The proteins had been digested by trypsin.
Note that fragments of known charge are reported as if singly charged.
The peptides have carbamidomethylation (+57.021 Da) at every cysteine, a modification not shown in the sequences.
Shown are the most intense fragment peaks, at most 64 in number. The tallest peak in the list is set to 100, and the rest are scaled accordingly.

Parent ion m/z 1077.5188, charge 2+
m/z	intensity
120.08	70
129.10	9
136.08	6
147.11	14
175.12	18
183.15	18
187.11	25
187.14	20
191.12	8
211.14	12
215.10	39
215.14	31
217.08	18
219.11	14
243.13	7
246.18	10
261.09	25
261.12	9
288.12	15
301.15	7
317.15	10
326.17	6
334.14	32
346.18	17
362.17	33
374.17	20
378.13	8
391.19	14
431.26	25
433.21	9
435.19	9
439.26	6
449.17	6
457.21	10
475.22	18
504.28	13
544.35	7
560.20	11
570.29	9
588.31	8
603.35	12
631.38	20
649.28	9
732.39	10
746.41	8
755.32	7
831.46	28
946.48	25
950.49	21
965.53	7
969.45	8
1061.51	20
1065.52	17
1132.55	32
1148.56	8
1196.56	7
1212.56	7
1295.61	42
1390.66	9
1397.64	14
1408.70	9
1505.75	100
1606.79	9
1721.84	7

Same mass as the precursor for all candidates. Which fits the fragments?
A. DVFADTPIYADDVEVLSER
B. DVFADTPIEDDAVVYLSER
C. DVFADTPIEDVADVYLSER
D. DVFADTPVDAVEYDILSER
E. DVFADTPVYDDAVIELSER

Which one? A, DVFADTPIYADDVEVLSER.

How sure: very strong, 99%
Annotated peaks: {"175.12": "y1+", "391.19": "y3+", "504.28": "y4+", "603.35": "y5+", "732.39": "y6+", "831.46": "y7+", "946.48": "y8+", "1061.51": "y9+", "1132.55": "y10+", "1295.61": "y11+", "1408.70": "y12+", "1505.75": "y13+", "1606.79": "y14+", "1721.84": "y15+", "215.10": "b2+", "362.17": "b3+", "433.21": "b4+", "649.28": "b6+", "374.17": "y3-NH3+", "187.11": "a2+", "183.15": "internal PI-CO", "191.12": "internal FA-CO", "211.14": "internal PI", "217.08": "internal DT", "219.11": "internal FA", "288.12": "internal ADT", "334.14": "internal FAD", "435.19": "internal FADT", "120.08": "Imm-F", "136.08": "Imm-Y"}